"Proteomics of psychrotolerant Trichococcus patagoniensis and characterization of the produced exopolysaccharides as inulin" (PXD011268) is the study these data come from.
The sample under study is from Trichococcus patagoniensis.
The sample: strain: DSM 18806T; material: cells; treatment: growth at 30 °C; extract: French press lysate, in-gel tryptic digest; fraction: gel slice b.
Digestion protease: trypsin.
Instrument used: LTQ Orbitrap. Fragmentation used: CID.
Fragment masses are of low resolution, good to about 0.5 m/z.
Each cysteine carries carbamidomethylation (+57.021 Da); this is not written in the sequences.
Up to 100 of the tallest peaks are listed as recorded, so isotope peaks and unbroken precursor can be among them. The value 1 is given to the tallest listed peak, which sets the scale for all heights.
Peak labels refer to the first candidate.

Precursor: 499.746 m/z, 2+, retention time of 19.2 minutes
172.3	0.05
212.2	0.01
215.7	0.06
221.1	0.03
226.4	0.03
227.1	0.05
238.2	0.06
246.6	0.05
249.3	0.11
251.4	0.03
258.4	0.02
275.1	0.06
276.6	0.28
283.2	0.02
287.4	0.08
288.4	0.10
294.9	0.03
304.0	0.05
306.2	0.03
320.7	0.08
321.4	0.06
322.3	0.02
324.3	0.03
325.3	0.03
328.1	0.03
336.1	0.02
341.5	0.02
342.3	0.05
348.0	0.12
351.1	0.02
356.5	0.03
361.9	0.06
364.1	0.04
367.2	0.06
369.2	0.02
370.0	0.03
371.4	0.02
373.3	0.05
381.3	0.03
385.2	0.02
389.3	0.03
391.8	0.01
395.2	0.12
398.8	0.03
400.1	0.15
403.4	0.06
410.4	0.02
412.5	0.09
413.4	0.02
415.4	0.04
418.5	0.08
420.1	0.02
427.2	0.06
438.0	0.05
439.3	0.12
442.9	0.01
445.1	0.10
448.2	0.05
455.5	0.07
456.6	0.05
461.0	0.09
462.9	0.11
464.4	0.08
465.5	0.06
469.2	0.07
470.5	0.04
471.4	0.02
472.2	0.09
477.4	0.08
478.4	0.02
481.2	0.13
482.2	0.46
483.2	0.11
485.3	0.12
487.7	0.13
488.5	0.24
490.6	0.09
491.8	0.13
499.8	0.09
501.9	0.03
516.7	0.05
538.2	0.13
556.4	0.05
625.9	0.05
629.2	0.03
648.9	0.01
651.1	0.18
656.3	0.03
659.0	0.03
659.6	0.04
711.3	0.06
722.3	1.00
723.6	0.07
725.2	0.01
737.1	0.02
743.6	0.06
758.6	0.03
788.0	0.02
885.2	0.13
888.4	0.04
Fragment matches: [(538.2, "y4+"), (651.1, "y5+"), (722.3, "y6+"), (885.2, "y7+"), (348.0, "b3+"), (461.0, "b4+"), (490.6, "prec-H2O++")]
Top hit: LYAIM(+15.99)DEK
Conf.: fairly confident, 90%
Modified residues: oxidation on M5 | Formula: C44H71N9O15S | Calculated monoisotopic mass: 997.4790 Da | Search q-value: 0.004 | Protein: ATPase subunit of ABC transporter with duplicated ATPase domains (C8U37_1239, A0A2T5IBQ4) | Location: 92-99 | Stretches of unproven order: M5-K8